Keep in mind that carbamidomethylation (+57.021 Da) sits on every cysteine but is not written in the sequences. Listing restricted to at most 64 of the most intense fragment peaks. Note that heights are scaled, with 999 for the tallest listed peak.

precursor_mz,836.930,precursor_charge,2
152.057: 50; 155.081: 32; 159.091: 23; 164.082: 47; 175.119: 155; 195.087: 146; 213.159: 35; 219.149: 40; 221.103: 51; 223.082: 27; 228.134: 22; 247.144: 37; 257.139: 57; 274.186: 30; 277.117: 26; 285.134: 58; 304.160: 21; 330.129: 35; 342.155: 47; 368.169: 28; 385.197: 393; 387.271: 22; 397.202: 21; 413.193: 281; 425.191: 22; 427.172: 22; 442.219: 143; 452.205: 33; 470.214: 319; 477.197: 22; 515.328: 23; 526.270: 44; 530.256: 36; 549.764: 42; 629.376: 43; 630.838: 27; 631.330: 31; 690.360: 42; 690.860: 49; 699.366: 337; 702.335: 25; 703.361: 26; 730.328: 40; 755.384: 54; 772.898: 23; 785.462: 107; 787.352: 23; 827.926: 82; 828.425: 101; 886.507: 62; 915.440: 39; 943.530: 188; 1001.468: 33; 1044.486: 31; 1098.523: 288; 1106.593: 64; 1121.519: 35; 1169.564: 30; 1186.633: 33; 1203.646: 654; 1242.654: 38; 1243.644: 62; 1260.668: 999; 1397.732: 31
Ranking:
1) AGFHGPYGTGVNQLVR 0.99
Modifications: none | Explained intensity: 80% | Backbone bonds with an ion: 13 of 15 | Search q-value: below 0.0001 | From protein: Cytochrome c1 (petC, Q5LX54) | Protein positions: 133-148 | Organism: Ruegeria pomeroyi
Peak identities:
m/z 1260.668: y12
m/z 1203.646: y11
m/z 385.197: a4
m/z 699.366: y13²⁺
m/z 470.214: b5
m/z 413.193: b4
m/z 943.530: y9
m/z 175.119: y1
m/z 195.087: internal-HG
m/z 442.219: a5
m/z 785.462: y7
m/z 828.425: precursor-H2O²⁺+i
m/z 827.926: precursor-H2O²⁺
m/z 1106.593: y10
m/z 886.507: y8
m/z 1243.644: y12-NH3
m/z 285.134: internal-FH
m/z 257.139: internal-FH-CO
m/z 690.860: y13-NH3²⁺
m/z 342.155: internal-GFH
m/z 629.376: y5
m/z 690.360: y13-H2O²⁺
m/z 730.328: b7
m/z 1242.654: y12-H2O
m/z 213.159: internal-LV
m/z 452.205: b5-H2O
m/z 155.081: internal-GP
m/z 1397.732: y13
m/z 1044.486: b11
m/z 274.186: y2
m/z 630.838: y12²⁺
m/z 702.335: a7
m/z 515.328: y4
m/z 787.352: b8
m/z 772.898: y14²⁺
m/z 387.271: y3

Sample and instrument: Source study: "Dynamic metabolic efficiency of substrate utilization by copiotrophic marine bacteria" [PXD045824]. The study's record names Alteromonas macleodii and Ruegeria pomeroyi DSS-3. Digestion protease: trypsin. These spectra were measured on Orbitrap Fusion.